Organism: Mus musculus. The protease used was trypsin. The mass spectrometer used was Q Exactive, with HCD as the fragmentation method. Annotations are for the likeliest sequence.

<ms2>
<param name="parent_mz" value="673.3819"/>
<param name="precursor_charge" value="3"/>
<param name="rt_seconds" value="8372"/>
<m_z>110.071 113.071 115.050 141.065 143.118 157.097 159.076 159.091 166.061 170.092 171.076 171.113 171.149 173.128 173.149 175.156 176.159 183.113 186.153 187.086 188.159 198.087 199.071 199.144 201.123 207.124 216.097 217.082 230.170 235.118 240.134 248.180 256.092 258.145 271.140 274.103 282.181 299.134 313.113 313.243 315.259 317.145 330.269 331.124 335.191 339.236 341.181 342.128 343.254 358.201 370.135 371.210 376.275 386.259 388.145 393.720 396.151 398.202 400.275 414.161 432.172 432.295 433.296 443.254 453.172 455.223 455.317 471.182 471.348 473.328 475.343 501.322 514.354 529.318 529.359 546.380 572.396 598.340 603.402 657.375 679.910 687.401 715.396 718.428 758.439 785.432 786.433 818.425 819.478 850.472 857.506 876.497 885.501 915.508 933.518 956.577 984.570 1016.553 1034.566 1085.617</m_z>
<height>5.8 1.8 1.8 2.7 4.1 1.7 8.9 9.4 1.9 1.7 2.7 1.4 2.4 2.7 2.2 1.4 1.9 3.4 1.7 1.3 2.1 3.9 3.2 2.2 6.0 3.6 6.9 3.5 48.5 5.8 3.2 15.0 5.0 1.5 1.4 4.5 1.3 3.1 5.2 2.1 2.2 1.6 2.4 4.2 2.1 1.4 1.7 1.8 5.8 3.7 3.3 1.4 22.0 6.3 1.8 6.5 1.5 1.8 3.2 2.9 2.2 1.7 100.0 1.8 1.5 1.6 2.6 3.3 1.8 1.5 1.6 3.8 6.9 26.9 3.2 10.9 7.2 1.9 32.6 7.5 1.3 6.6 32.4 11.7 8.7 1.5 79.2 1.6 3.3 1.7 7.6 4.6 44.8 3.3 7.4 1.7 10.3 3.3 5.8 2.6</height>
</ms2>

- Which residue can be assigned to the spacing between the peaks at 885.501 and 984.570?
  They sit 99.069 apart, and that matches valine (V) (residue mass 99.068).

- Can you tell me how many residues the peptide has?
  16 amino acid residues.

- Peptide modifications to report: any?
  Yes, this peptide carries a TMT 6/10/11-plex tag on the N-terminus and a TMT 6/10/11-plex tag on K16.

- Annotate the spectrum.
  376.275 -> y1 +K[TMT6plex], 433.296 -> y2 +G, 546.380 -> y3 +I, 603.402 -> y4 +G, 718.428 -> y5 +D, 819.478 -> y6 +T, 876.497 -> y7 +G, 933.518 -> y8 +G, 1034.566 -> y9 +T, 343.254 -> b1 +[TMT6plex]-L, 400.275 -> b2 +G, 529.318 -> b3 +E, 715.396 -> b4 +W, 786.433 -> b5 +A, 885.501 -> b6 +V, 984.570 -> b7 +V, 1085.617 -> b8 +T, 529.359 -> y3-17, 915.508 -> y8-18, 1016.553 -> y9-18, 315.259 -> a1, 501.322 -> a3, 687.401 -> a4, 758.439 -> a5, 857.506 -> a6, 956.577 -> a7, 115.050 -> internal GG, 141.065 -> internal TG-18, 143.118 -> internal AV-28, 159.076 -> internal TG, 171.113 -> internal AV, 171.149 -> internal VV-28, 173.128 -> internal VT-28, 183.113 -> internal VT-18, 198.087 -> internal TGG-18, 199.071 -> internal TD-18, 199.144 -> internal VV, 201.123 -> internal VT, 216.097 -> internal TGG, 217.082 -> internal TD, 240.134 -> internal VTG-18, 256.092 -> internal GTD-18, 258.145 -> internal VTG, 274.103 -> internal GTD, 317.145 -> internal TGGT, 331.124 -> internal GGTD, 159.091 -> immonium W, 230.170 -> whole tag

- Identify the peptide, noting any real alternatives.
  [TMT6plex]-LGEWAVVTGGTDGIGK[TMT6plex], confident, 99%

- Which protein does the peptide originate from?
  Very-long-chain 3-oxoacyl-CoA reductase (Hsd17b12, O70503), residues 49 to 64; the same sequence is also encoded elsewhere (other genes: 1).

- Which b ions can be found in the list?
  b1, b2, b3, b4, b5, b6, b7 and b8.

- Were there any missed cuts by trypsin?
  There are none.

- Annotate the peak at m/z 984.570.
  m/z 984.570 corresponds to b7, i.e. the first 7 residues (LGEWAVV), charge 1+.